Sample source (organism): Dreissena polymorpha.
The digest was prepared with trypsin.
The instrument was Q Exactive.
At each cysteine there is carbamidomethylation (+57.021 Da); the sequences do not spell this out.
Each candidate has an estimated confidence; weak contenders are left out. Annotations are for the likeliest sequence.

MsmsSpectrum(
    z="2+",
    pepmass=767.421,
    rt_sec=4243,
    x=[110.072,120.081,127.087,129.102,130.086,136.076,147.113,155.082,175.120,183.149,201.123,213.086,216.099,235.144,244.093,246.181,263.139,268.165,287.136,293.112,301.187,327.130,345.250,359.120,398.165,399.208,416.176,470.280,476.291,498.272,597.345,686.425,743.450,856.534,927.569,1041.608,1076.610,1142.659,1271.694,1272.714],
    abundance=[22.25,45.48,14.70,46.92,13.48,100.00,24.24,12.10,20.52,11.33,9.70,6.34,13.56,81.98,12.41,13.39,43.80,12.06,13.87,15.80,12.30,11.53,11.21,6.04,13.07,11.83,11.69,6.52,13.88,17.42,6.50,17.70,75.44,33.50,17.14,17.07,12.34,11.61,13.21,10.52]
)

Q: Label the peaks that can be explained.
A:
136.076  immonium Y
235.144  a2
743.450  y7
129.102  y1-H2O
263.139  b2
856.534  y8
147.113  y1
686.425  y6
927.569  y9
1041.608  y10
293.112  internal YE
127.087  internal GP-CO
476.291  y4
287.136  internal TNA
216.099  internal TN
130.086  y1-NH3
246.181  y2
1271.694  y12
155.082  internal GP
268.165  internal IGP
399.208  internal GPLM
416.176  internal ETNA
1142.659  y11
345.250  y3

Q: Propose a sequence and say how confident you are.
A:
  VYETNAIGPLMVVK 99%

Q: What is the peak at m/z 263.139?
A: m/z 263.139 is assigned as b2, that is, the first 2 residues (VY), charge 1+.

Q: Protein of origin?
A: C-factor (DPMN_005165, A0A9D4MRM7), residues 112 to 125 (other genes whose proteins hold it: 1).

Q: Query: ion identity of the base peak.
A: At m/z 136.076 the ion is immonium Y, which denotes the immonium ion of tyrosine.